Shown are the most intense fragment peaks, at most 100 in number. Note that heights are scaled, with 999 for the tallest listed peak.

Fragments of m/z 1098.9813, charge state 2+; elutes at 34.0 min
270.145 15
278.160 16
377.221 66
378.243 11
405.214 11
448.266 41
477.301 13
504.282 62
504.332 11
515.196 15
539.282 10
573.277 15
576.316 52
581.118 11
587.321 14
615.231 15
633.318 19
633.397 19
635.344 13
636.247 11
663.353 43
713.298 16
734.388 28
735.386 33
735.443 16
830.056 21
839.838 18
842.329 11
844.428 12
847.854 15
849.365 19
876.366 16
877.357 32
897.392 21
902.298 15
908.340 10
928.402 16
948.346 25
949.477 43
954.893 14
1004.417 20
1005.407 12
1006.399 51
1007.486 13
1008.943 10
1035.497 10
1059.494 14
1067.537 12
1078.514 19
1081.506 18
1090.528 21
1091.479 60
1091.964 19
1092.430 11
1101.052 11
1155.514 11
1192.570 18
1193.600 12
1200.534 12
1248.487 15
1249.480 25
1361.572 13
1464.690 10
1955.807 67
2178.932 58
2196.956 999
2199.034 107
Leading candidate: GLAYVEY[+79.9663]ENESQASQAVMK
Conf.: 99%
Close rivals: none in contention
Modifications: phosphorylation on Y7
Molecular formula: C91H142N23O36PS
Theoretical neutral mass: 2195.9446 Da
Mass error: +1.6 ppm
Explained intensity: 61%
Bonds covered: 13 of 18
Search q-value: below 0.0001
Protein match: Spliceosome associated factor 3, U4/U6 recycling protein (SART3, Q15020)
Protein's organism: Homo sapiens
Stretches of unproven order: G1-A3, S11-Q12, V17-K19
Peak assignments:
377.221,y3
405.214,b4
448.266,y4
504.282,b5
576.316,y5
633.318,b6
663.353,y6
734.388,y7
844.428,y8-H2O
876.366,b7
949.477,y9
1005.407,b8
1078.514,y10
1192.570,y11
1248.487,b10
1955.807,y16
2196.956,parent

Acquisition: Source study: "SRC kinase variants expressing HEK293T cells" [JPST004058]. Sampled organism(s): Homo sapiens. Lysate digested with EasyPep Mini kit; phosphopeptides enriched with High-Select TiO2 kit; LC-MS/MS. The sample: strain: HEK293T; material: cell lysate; extract: TiO2 phosphopeptide enrichment. For digestion, trypsin was used.